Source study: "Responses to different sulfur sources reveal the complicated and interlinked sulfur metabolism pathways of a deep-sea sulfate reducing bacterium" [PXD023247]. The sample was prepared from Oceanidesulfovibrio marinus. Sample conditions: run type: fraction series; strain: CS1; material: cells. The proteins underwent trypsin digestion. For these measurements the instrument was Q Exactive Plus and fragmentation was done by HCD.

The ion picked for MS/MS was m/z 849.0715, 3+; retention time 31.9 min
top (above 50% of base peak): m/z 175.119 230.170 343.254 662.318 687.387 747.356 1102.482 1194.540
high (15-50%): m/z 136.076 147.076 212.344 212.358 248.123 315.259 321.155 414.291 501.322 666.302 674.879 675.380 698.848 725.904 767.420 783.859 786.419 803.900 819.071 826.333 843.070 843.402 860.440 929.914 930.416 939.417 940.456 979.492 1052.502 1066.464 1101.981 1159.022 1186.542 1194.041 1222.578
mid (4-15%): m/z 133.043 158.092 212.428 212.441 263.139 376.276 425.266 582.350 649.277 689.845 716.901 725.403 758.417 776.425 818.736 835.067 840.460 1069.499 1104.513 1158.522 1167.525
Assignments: 133.043 imm(C(cam)); 136.076 imm(Y); 158.092 y1-NH3; 175.119 y1; 230.170 whole tag; 315.259 a1; 321.155 y2-NH3; 343.254 b1; 414.291 b2; 501.322 b3; 649.277 y5-NH3; 662.318 y10^2; 666.302 y5; 687.387 b5; 689.845 b10^2; 747.356 b11^2; 783.859 y12^2; 803.900 b12^2; 826.333 y6; 843.070 parent-H2O^3; 843.402 parent-NH3^3; 860.440 b13^2; 929.914 y14^2; 930.416 y14^2 13C; 939.417 y7; 940.456 b14^2; 979.492 b7; 1052.502 y8; 1066.464 y17^2; 1101.981 y18^2; 1102.482 y18^2 13C; 1104.513 b17^2; 1167.525 y9; 1222.578 b9
Proposed peptides:
- [+229.1629]-IASGEYEQDRDIIC[+57.0215]PC[+57.0215]AYR (99%)
Mods: a TMT 6/10/11-plex tag on the N-terminus, carbamidomethylation on C14 and carbamidomethylation on C16
Formula: C105[13C]4H170N29[15N]O36S2
Calculated mass: 2544.1940 Da
Error: -0.5 ppm
Share of listed intensity explained: 69%
Backbone bonds with an ion: 13 of 18
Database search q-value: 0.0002
Observed mass: 2544.193 Da
Stretches of unproven order: G4-E5, Y6-E7, Q8-D9, P15-A17